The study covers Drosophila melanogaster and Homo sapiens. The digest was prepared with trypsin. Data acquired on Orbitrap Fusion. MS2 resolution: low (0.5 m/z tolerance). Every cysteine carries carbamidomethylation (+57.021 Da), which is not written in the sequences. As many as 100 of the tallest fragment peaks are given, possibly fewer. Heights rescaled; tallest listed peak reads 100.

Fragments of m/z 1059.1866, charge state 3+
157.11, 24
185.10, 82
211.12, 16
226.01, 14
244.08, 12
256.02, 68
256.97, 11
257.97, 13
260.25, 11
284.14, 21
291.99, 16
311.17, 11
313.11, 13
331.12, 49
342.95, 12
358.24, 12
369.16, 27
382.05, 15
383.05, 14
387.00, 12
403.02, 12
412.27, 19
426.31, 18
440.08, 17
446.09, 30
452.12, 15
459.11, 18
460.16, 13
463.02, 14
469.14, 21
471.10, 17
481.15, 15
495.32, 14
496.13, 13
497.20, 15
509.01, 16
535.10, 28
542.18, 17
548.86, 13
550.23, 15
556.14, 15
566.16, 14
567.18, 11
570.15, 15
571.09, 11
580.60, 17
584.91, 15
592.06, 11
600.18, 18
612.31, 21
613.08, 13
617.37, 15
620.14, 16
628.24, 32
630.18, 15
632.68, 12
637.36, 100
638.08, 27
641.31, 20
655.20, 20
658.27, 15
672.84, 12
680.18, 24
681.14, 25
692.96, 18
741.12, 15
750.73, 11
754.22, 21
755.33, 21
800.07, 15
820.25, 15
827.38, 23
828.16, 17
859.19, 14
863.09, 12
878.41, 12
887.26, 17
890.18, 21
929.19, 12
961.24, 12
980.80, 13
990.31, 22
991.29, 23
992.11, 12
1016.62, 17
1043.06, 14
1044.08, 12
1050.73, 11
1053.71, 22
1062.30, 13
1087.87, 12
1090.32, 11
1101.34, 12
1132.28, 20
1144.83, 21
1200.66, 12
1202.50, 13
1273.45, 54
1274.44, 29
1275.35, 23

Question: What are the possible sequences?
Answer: AIALGASAVMMGSLLAGTSEAPGEYFFSDGVR
Est. probability: 99%

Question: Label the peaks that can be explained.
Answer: 637.36 (y11++ or b14++); 185.10 (b2+ or b4++); 256.02 (b3+); 1273.45 (y11+); 331.12 (y3+); 446.09 (y4+); 1274.44 (y11+ iso1); 369.16 (b4+); 680.18 (y6+); 827.38 (y7+); 990.31 (y8+); 469.14 (a6+); 754.22 (b9+); 655.20 (b8+); 497.20 (b6+); 566.16 (b7-H2O+); 313.11 (y3-H2O+); 1101.34 (y9-H2O+)

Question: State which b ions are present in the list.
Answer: b3, b4, b6, b8 and b9.

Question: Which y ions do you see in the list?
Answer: y3, y4, y6, y7, y8 and y11.

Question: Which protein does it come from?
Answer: Inosine-5'-monophosphate dehydrogenase (ras, Q07152, Drosophila melanogaster), residues 395 to 426.